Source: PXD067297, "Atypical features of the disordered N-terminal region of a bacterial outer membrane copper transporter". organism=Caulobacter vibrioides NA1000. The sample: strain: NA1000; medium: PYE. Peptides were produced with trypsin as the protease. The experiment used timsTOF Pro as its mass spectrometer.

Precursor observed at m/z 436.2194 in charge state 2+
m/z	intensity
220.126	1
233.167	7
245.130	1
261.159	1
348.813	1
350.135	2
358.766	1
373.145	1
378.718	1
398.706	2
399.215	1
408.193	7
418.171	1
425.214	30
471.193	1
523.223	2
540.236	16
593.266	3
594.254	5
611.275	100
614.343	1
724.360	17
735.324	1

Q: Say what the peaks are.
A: 425.214 (y3), 540.236 (y4), 611.275 (y5), 724.360 (y6), 261.159 (b2), 593.266 (y5-H2O), 594.254 (y5-NH3), 233.167 (a2), 350.135 (internal ADY)

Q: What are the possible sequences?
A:
* FIADYSR - almost certain